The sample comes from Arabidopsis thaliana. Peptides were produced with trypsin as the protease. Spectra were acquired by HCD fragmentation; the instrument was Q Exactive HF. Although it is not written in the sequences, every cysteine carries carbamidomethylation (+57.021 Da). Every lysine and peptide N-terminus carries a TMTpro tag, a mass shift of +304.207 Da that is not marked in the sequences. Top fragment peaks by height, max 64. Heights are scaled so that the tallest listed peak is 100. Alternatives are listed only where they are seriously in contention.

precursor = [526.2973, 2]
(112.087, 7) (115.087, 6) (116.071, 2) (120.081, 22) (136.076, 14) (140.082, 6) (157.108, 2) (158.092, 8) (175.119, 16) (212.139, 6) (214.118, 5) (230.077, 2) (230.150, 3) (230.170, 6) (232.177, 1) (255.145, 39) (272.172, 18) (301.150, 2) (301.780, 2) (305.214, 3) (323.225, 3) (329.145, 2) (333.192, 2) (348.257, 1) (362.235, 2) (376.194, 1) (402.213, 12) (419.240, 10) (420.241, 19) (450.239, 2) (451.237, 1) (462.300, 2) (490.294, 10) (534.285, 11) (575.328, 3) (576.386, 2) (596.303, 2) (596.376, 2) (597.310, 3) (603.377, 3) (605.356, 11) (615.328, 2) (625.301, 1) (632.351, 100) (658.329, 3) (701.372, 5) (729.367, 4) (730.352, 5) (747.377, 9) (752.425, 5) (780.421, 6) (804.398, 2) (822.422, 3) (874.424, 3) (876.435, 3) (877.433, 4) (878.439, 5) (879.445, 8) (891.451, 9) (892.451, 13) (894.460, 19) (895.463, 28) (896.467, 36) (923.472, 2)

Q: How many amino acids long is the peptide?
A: A total of 7 residues.

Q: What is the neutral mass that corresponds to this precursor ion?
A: 1050.580 Da = 2 × (m/z − 1.00728).

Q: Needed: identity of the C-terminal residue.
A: That is arginine (R).

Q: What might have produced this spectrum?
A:
#1 N[+0.9840]GGVFPR	0.99

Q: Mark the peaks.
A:
112.087 immonium R-17
120.081 immonium F
157.108 y1-18
158.092 y1-17
175.119 y1
214.118 internal-GGV
255.145 y2-17
272.172 y2
305.214 whole tag
402.213 y3-17
419.240 y3
420.241 b1
534.285 b3
575.328 y5
615.328 y6-17
632.351 y6
752.425 a5
780.421 b5